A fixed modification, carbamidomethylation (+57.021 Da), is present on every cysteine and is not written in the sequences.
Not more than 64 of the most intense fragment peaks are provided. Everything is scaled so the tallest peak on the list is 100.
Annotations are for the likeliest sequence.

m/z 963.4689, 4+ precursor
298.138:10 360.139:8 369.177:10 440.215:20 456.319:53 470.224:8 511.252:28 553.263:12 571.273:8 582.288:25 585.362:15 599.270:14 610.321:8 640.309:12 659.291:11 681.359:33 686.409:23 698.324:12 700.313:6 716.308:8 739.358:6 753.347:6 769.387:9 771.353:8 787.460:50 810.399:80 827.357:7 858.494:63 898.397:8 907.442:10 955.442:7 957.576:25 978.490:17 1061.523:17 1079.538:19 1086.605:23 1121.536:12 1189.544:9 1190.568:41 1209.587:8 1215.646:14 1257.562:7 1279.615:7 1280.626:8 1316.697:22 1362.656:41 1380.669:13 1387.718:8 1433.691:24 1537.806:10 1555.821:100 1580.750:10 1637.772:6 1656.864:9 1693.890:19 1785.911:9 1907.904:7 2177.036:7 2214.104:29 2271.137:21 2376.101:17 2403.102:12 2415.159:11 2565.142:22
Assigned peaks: 298.138: b3 | 360.139: int TEE | 369.177: b4 | 440.215: b5 | 456.319: y4 | 470.224: int PATEA | 511.252: b6 | 571.273: int PATEAT | 582.288: b7 | 585.362: y5 | 599.270: int PAATEE | 659.291: int PTTEET | 681.359: b8 | 686.409: y6 | 787.460: y7 | 810.399: b9 | 858.494: y8 | 978.490: b11 | 1061.523: b12-H2O | 1079.538: b12 | 1086.605: y10 | 1190.568: b13-H2O | 1215.646: y11 | 1279.615: b14 | 1280.626: b14+i | 1316.697: y12 | 1362.656: b15-H2O | 1380.669: b15 | 1433.691: b16-H2O | 1537.806: y15-H2O | 1555.821: y15 | 1580.750: b17 | 1637.772: b18 | 1656.864: y16 | 1785.911: y17 | 2214.104: y21 | 2271.137: y22
Suggested sequence: APEAAAAVEPATEATAEGPTTEETPAATEEVATTEPIVK [0.99]
Modified residues: none | Mass error: -1.7 ppm | Bonds covered: 24 of 38 | Protein's organism: Sordaria macrospora | Residues the ladder does not order: A1-E3, P10-A11, E13-A14, A16-E17, P19-E22, P25-A27, E30-V31, P36-K39

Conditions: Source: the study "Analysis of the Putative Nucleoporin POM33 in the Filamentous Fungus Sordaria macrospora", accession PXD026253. The analysed material came from Sordaria macrospora. The proteins had been digested by trypsin. The peptides were measured on Q Exactive HF. Processing: isotope clusters collapsed and converted to charge 1; other peaks left as measured.